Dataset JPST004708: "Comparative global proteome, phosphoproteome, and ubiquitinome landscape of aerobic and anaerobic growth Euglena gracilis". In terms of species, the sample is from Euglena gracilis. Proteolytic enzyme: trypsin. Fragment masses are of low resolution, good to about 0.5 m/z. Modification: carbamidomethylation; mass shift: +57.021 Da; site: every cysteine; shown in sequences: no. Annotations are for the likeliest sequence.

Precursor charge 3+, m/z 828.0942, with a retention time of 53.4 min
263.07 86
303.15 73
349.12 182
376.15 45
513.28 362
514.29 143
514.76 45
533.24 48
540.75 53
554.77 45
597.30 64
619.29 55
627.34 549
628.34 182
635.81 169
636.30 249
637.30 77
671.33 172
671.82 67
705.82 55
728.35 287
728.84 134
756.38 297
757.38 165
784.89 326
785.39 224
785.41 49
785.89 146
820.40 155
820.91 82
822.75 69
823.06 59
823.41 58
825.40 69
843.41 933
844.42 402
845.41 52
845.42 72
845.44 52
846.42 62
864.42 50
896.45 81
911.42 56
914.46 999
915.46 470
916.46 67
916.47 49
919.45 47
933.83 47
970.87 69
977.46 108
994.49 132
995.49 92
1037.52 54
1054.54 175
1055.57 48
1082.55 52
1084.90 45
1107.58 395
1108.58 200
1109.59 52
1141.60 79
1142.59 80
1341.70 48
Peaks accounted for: 303.15 (y2), 513.28 (y4), 627.34 (y5), 756.38 (y6), 843.41 (y7), 914.46 (y8), 1141.60 (y10), 1054.54 (y19++), 263.07 (b2), 376.15 (b3), 994.49 (b9), 1107.58 (b10), 636.30 (b11++), 1341.70 (b12), 671.33 (b12++), 728.35 (b13++), 784.89 (b14++), 820.40 (b15++), 825.40 (y7-H2O), 896.45 (y8-H2O), 919.45 (b17-H2O++), 977.46 (b9-NH3 or b18-NH3++), 514.29 (y4 iso1), 628.34 (y5 iso1), 757.38 (y6 iso1), 844.42 (y7 iso1), 915.46 (y8 iso1), 995.49 (b9 iso1), 1108.58 (b10 iso1)
Matches:
- DFIPEHALAIYANLASENPIQR	very strong, 99%
Modifications: none; Formula: C112H172N30O34; Precursor mass error: -1.8 ppm; Matched intensity: 74%